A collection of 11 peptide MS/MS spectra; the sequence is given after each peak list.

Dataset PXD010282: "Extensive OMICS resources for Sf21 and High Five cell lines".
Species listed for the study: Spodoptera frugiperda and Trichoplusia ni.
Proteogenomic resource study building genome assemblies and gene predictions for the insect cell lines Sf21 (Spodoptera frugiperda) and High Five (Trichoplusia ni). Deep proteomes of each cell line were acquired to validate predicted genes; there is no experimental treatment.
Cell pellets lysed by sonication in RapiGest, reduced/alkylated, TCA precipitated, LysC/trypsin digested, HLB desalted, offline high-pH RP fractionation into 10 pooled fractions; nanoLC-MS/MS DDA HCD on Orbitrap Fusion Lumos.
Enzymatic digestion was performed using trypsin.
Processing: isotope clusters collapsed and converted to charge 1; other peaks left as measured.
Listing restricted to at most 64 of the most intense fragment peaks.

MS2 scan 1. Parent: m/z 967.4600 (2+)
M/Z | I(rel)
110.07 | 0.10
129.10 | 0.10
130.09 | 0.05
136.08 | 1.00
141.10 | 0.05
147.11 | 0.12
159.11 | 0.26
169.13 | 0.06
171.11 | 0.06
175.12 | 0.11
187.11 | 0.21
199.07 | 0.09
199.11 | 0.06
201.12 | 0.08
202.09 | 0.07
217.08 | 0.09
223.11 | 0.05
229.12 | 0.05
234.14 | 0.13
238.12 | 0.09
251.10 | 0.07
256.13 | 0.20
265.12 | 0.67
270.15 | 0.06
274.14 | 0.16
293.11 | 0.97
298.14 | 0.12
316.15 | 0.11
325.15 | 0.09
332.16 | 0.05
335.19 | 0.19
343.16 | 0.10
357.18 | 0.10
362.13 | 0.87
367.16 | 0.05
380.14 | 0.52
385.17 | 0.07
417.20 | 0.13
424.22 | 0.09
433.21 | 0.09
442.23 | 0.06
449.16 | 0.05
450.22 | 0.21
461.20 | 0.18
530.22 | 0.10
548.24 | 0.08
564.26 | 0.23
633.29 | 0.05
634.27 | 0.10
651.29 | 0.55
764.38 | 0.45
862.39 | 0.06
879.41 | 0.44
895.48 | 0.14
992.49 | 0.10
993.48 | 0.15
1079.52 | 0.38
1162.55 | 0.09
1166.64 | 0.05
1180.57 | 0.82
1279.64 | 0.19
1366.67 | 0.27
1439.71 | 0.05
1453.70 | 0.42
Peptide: YESVSSVTSLDLSNDTSK isolated at M+2
ID confidence: near certain
Fragment ions: 129.10: y1-H2O | 130.09: y1-NH3 | 136.08: Y immonium | 147.11: y1 | 159.11: SV-CO internal | 187.11: SV internal | 199.07: ES-H2O internal | 201.12: VT internal | 217.08: ES internal | 229.12: LD internal | 234.14: y2 | 256.13: SVS-H2O internal | 265.12: a2 | 274.14: SVS internal | 293.11: b2 | 298.14: ESV-H2O internal | 316.15: ESV internal | 335.19: y3 | 362.13: b3-H2O | 380.14: b3 | 417.20: TSLD internal | 450.22: y4 | 461.20: b4-H2O | 548.24: b5-H2O | 564.26: y5 | 633.29: y6-H2O | 634.27: y6-NH3 | 651.29: y6 | 764.38: y7 | 879.41: y8 | 992.49: y9 | 1079.52: y10 | 1162.55: y11-H2O | 1180.57: y11 | 1279.64: y12 | 1366.67: y13 | 1453.70: y14

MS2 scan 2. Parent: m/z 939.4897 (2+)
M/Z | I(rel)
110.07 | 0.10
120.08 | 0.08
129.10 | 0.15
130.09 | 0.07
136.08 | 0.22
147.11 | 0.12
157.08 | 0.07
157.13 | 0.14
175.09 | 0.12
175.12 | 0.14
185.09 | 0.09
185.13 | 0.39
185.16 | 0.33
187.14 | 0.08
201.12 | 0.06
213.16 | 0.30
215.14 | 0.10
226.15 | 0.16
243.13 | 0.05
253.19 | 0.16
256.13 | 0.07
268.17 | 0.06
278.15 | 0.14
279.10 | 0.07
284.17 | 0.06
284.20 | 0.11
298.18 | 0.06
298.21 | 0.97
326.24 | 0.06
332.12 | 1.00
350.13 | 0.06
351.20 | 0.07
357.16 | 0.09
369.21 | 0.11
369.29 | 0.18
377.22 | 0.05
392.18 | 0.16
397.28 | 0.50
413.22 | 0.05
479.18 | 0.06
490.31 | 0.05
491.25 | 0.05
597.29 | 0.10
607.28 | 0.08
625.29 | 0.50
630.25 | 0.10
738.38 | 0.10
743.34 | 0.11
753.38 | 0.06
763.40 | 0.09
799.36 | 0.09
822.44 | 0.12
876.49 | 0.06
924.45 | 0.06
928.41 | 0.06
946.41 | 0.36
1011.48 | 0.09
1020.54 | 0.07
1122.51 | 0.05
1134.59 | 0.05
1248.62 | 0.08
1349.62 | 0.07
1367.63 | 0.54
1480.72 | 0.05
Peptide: IATTLENNGSLGSELVMK isolated at M+1
ID confidence: near certain
Fragment ions: 129.10: y1-H2O | 130.09: y1-NH3 | 147.11: y1 | 157.13: a2 | 185.13: b2 | 268.17: b3-H2O | 278.15: y2 | 369.21: b4-H2O | 377.22: y3 | 490.31: y4 | 763.40: y7 | 876.49: y8 | 1020.54: y10 | 1134.59: y11 | 1248.62: y12
Probably co-isolated: ALIVIPMQSGEIPDEHK (2+, m/z 939.00): 284.17: y2 | 298.21: b3 | 397.28: b4 | 413.22: y3 | 625.29: y5 | 738.38: y6 | 924.45: y8 | 1011.48: y9 | 1367.63: y12

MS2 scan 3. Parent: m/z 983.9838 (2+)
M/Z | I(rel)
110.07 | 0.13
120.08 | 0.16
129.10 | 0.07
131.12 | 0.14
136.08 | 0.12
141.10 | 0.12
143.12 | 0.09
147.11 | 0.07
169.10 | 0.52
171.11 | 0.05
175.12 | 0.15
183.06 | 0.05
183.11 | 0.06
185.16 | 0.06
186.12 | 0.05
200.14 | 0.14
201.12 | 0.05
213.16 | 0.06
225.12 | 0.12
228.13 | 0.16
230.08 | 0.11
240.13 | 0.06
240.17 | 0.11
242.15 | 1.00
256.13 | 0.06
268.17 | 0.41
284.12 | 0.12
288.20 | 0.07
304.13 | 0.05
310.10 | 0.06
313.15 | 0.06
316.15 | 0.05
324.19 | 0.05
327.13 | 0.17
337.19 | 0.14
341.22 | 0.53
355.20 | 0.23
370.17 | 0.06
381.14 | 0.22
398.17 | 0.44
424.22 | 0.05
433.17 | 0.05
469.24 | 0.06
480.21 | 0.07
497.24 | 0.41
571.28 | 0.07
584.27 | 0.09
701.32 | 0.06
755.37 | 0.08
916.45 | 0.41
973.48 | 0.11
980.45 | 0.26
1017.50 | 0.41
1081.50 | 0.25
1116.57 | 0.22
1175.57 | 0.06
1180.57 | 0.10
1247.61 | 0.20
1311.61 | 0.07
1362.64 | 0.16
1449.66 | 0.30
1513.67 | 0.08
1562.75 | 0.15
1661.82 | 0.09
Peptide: IQVLSDMVTPTW[+31.9898]EM[+15.9949]IR
ID confidence: very likely
Precursor error: -0.5 ppm
Fragment ions: 175.12: y1 | 225.12: b2-NH3 | 242.15: b2 | 288.20: y2 | 316.15: LSD internal | 324.19: b3-NH3 | 341.22: b3 | 433.17: SDMV internal | 916.45: y7-CH4SO | 980.45: y7 | 1017.50: y8-CH4SO | 1081.50: y8 | 1116.57: y9-CH4SO | 1180.57: y9 | 1247.61: y10-CH4SO | 1311.61: y10 | 1362.64: y11-CH4SO | 1449.66: y12-CH4SO | 1513.67: y12 | 1562.75: y13-CH4SO | 1661.82: y14-CH4SO

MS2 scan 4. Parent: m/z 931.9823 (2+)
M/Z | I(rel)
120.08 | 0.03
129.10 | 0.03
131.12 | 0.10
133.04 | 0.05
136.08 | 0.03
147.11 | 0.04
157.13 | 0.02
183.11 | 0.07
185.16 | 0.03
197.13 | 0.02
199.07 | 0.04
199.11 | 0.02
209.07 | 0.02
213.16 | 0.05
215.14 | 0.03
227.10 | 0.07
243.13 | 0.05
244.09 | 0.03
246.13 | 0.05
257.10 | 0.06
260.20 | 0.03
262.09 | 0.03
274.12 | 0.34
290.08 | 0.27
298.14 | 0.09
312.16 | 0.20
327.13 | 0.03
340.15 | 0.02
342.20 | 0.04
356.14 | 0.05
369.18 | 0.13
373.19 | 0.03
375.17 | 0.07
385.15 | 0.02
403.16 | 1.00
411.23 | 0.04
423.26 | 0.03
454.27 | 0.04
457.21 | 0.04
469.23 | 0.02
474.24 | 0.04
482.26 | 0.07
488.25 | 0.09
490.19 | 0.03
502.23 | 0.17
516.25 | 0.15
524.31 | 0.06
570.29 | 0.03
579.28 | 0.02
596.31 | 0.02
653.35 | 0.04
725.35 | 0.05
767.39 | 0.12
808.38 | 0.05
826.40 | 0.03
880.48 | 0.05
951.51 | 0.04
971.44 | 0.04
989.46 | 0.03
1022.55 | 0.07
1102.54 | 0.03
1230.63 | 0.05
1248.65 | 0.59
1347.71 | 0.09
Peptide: IC[+57.0215]EIVPEAAINETYLK
ID confidence: near certain
Precursor error: +0.3 ppm
Fragment ions: 129.10: y1-H2O | 133.04: C(cam) immonium | 136.08: Y immonium | 147.11: y1 | 185.16: IV-CO internal | 197.13: VP internal | 199.11: PE-CO internal | 213.16: IV internal | 215.14: EI-CO internal | 227.10: PE internal | 243.13: EI internal | 244.09: NE internal | 246.13: a2 | 260.20: y2 | 262.09: C[+57.0215]E-CO internal | 274.12: b2 | 290.08: C[+57.0215]E internal | 298.14: PEA internal | 342.20: EIV internal | 369.18: PEAA internal | 375.17: a3 | 385.15: b3-H2O | 403.16: b3 | 423.26: y3 | 482.26: PEAAI internal | 488.25: a4 | 502.23: C[+57.0215]EIV internal | 516.25: b4 | 524.31: y4 | 596.31: PEAAIN internal | 653.35: y5 | 767.39: y6 | 880.48: y7 | 951.51: y8 | 1022.55: y9 | 1230.63: y11-H2O | 1248.65: y11 | 1347.71: y12

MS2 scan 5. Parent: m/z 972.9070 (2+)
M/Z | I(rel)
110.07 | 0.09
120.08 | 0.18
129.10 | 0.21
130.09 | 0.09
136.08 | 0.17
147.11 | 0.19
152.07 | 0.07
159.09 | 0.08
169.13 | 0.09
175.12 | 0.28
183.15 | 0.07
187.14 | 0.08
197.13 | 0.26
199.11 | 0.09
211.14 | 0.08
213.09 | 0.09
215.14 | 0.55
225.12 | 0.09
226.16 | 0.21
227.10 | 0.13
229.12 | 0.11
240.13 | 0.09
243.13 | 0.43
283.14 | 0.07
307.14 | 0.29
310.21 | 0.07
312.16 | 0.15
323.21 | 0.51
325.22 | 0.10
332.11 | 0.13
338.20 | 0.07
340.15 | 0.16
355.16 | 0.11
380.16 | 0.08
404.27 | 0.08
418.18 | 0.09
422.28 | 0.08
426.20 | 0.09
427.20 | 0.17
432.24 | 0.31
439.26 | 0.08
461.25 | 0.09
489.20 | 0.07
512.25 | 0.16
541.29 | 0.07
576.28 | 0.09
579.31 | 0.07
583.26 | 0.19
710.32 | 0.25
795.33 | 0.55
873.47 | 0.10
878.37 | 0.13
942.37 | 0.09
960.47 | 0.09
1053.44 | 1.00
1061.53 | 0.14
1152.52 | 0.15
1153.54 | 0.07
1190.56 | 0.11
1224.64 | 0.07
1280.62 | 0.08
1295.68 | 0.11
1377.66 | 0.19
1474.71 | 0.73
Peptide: ELLTDDWEM[+15.9949]PDFEC[+57.0215]K isolated at M+1
ID confidence: very likely
Fragment ions: 120.08: F immonium | 129.10: y1-H2O | 130.09: y1-NH3 | 147.11: y1 | 159.09: W immonium | 215.14: a2 | 225.12: b2-H2O | 243.13: b2 | 307.14: y2 | 332.11: TDD internal | 338.20: b3-H2O | 418.18: y3-H2O | 439.26: b4-H2O | 489.20: PDFE internal | 583.26: y4 | 795.33: y6 | 878.37: y7-CH4SO | 942.37: y7

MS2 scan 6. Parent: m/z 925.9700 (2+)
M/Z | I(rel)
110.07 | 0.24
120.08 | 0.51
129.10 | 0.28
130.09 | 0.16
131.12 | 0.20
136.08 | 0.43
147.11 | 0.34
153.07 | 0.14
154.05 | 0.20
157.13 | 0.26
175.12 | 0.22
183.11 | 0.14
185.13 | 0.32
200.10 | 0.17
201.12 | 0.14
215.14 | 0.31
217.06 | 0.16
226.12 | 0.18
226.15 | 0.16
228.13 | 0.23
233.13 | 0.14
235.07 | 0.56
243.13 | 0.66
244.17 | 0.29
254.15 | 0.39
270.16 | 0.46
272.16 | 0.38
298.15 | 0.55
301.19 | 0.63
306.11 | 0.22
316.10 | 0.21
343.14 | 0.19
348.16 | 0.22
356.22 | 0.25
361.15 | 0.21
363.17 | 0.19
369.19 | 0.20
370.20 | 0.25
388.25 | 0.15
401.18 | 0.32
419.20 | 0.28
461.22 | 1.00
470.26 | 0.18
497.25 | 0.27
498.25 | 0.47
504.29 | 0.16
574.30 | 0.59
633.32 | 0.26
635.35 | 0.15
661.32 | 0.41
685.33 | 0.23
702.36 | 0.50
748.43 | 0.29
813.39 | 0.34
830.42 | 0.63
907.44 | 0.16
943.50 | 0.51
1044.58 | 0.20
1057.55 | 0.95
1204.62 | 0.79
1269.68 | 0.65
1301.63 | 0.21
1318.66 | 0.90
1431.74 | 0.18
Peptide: LASM[+15.9949]LNFNLQQLC[+57.0215]GPK isolated at M+1
ID confidence: near certain
Fragment ions: 120.08: F immonium | 129.10: y1-H2O | 130.09: y1-NH3 | 147.11: y1 | 157.13: a2 | 185.13: b2 | 217.06: SM[+15.9949]-H2O internal | 226.15: y2-H2O | 228.13: LN internal | 235.07: SM[+15.9949] internal | 244.17: y2 | 254.15: b3-H2O | 272.16: b3 | 301.19: y3 | 306.11: ASM[+15.9949] internal | 348.16: SM[+15.9949]L internal | 401.18: b4-H2O | 419.20: b4 | 461.22: y4 | 574.30: y5 | 685.33: y6-NH3 | 702.36: y6 | 813.39: y7-NH3 | 830.42: y7 | 907.44: b8 | 943.50: y8 | 1057.55: y9 | 1204.62: y10 | 1301.63: y11-NH3 | 1318.66: y11 | 1431.74: y12

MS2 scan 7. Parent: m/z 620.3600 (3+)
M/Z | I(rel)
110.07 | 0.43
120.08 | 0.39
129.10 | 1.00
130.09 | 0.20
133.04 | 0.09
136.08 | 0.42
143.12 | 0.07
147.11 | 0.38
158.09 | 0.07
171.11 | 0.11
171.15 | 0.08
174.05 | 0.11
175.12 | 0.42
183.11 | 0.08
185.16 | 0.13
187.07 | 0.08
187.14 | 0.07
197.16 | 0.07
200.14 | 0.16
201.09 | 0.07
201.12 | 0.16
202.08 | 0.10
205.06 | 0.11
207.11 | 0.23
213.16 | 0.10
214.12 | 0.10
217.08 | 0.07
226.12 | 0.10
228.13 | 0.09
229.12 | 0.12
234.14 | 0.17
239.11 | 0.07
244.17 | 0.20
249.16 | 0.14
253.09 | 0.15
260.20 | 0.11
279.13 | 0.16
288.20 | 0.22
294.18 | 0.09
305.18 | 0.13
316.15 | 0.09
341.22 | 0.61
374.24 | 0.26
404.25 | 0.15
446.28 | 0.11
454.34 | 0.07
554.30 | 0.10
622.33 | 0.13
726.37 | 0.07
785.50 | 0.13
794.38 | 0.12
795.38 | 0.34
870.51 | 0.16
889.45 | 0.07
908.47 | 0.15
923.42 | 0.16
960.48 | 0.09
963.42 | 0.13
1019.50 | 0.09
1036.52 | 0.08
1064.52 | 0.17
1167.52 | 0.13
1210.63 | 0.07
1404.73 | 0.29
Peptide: KLVIPPHLAYGEAGAPPK isolated at M+1
ID confidence: near certain
Fragment ions: 110.07: H immonium | 129.10: y1-H2O | 130.09: y1-NH3 | 136.08: Y immonium | 147.11: y1 | 171.11: y3(2+) | 226.12: GAP internal | 244.17: y2 | 341.22: y3 | 454.34: b4 | 785.50: b7 | 889.45: y9 | 960.48: y10 | 1210.63: y12 | 1404.73: y14

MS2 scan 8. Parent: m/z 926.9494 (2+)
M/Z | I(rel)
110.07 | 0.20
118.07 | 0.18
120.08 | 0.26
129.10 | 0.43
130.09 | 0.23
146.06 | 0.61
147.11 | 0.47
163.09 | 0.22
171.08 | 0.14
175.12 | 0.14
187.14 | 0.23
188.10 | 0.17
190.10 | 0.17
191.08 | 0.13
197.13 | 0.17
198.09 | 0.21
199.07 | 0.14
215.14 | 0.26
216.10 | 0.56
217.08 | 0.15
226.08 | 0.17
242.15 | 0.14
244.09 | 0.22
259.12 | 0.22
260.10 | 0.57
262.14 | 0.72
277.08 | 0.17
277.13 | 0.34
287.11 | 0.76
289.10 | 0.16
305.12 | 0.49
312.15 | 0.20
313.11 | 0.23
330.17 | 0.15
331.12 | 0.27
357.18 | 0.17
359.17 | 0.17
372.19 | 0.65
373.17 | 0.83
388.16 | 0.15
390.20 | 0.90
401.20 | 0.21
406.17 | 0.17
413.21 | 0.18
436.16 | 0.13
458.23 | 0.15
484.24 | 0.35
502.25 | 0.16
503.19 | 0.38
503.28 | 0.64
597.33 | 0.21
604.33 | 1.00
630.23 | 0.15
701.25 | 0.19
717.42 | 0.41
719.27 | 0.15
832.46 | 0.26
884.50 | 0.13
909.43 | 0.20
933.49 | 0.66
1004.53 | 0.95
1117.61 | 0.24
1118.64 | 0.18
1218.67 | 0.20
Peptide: W[+3.9949]NTDNTLATDITIQDK
ID confidence: very likely
Precursor error: -0.4 ppm
Fragment ions: 129.10: y1-H2O | 130.09: y1-NH3 | 147.11: y1 | 163.09: a1 | 187.14: TL-CO internal | 188.10: NT-CO internal | 197.13: TL-H2O internal | 198.09: NT-H2O internal | 199.07: TD-H2O internal | 215.14: TL internal | 216.10: NT internal | 217.08: TD internal | 242.15: IQ internal | 244.09: QD internal | 262.14: y2 | 277.13: a2 | 287.11: b2-H2O | 305.12: b2 | 312.15: TDI-H2O internal | 313.11: NTD-H2O internal | 330.17: TDI internal | 331.12: NTD internal | 357.18: IQD internal | 372.19: y3-H2O | 373.17: y3-NH3 | 388.16: b3-H2O | 390.20: y3 | 401.20: LATD internal | 406.17: b3 | 458.23: TIQD internal | 503.19: b4-H2O | 503.28: y4 | 604.33: y5 | 717.42: y6 | 933.49: y8 | 1004.53: y9 | 1117.61: y10

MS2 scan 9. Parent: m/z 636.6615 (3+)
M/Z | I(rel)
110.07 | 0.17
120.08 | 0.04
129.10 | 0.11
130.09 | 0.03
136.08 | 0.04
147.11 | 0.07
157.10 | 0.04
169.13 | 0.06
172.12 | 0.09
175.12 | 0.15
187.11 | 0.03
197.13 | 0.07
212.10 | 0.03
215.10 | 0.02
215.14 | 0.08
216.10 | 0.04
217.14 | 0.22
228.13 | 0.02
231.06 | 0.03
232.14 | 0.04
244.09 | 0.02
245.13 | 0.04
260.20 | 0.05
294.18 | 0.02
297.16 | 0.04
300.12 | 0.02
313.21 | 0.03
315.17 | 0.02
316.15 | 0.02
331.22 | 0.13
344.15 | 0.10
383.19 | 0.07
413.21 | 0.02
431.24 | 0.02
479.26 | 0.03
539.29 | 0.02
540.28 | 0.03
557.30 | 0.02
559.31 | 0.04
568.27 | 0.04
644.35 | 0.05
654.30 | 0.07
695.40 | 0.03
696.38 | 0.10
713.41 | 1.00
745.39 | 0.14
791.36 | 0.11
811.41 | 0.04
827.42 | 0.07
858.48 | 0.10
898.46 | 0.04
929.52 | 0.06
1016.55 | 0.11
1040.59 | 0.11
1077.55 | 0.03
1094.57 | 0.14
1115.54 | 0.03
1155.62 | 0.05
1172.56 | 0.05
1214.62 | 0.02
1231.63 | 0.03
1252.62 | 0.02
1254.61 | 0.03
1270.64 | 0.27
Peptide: MLTSELHPVAPNHFGQK isolated at M+2
ID confidence: very likely
Fragment ions: 110.07: H immonium | 120.08: F immonium | 129.10: y1-H2O | 130.09: y1-NH3 | 147.11: y1 | 217.14: a2 | 245.13: b2 | 315.17: y3-NH3 | 479.26: y4 | 540.28: b10(2+) | 827.42: y7 | 898.46: y8 | 1077.55: y10-NH3 | 1094.57: y10 | 1214.62: y11-NH3 | 1231.63: y11

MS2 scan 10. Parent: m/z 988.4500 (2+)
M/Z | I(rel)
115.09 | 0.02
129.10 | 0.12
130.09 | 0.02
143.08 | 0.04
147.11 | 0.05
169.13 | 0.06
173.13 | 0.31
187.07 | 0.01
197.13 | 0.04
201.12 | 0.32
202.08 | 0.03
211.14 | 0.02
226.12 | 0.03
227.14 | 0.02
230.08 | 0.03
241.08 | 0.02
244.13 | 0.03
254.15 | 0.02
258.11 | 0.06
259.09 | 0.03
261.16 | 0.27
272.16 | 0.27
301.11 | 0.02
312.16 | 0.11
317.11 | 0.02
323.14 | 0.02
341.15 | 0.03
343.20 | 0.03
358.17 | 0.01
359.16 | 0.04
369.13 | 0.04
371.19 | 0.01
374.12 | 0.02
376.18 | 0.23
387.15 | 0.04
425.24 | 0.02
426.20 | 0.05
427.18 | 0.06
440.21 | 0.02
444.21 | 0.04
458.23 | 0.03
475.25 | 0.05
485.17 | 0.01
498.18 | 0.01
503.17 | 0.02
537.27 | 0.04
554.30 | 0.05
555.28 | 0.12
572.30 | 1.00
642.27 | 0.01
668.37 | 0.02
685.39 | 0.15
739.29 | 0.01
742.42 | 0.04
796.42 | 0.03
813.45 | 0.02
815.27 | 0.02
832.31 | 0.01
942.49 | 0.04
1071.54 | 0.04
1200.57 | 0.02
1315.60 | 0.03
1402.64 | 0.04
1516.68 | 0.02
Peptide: SLAADNSDEEEQLPVDNK isolated at M+2
ID confidence: near certain
Fragment ions: 115.09: AA-CO internal | 129.10: y1-H2O | 130.09: y1-NH3 | 143.08: AA internal | 147.11: y1 | 169.13: PV-CO internal | 173.13: a2 | 187.07: AD internal | 197.13: PV internal | 201.12: b2 | 202.08: NS internal | 211.14: LP internal | 230.08: DN internal | 244.13: y2-NH3 | 254.15: b3-H2O | 258.11: EQ internal | 261.16: y2 | 272.16: b3 | 301.11: ADN internal | 312.16: PVD internal | 317.11: DNS internal | 343.20: b4 | 358.17: y3-H2O | 359.16: y3-NH3 | 371.19: EQL internal | 374.12: DEE internal | 376.18: y3 | 425.24: LPVD internal | 426.20: PVDN internal | 440.21: b5-H2O | 458.23: b5 | 475.25: y4 | 554.30: y5-H2O | 555.28: y5-NH3 | 572.30: y5 | 642.27: b7-NH3 | 685.39: y6 | 796.42: y7-NH3 | 813.45: y7 | 942.49: y8 | 1071.54: y9 | 1200.57: y10 | 1315.60: y11 | 1402.64: y12 | 1516.68: y13

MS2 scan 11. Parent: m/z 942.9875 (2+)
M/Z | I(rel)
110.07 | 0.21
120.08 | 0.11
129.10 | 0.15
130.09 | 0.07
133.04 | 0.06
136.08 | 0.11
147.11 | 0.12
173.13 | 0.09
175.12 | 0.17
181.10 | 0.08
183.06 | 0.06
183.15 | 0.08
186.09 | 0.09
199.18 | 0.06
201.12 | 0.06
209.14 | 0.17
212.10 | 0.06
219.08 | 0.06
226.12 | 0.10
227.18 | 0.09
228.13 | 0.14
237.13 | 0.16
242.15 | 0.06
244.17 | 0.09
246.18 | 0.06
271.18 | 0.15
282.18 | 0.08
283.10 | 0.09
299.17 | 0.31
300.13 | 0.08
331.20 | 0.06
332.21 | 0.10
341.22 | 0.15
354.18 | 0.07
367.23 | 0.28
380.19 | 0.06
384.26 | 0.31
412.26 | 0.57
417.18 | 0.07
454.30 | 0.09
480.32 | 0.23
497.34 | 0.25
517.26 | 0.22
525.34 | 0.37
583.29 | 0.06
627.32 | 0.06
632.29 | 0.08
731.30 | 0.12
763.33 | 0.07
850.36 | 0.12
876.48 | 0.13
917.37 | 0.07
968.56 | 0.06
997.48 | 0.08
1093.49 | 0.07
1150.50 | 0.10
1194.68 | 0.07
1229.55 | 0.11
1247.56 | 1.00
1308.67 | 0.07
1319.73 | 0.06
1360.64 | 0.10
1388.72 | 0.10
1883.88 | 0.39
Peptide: IAGGLLLPGGSVSMDGESPK
ID confidence: near certain
Precursor error: -3.1 ppm; Cleavage: one end was not made by the enzyme
Fragment ions: 129.10: y1-H2O | 130.09: y1-NH3 | 147.11: y1 | 186.09: AGG internal | 212.10: PGG internal | 228.13: GGL internal | 242.15: b3 | 244.17: y2 | 271.18: a4 | 299.17: b4 | 331.20: y3 | 341.22: GGLL internal | 384.26: a5 | 412.26: b5 | 497.34: a6 | 517.26: y5 | 525.34: b6 | 632.29: y6 | 763.33: y7 | 850.36: y8 | 1093.49: y11 | 1150.50: y12 | 1229.55: y13-H2O | 1247.56: y13 | 1360.64: y14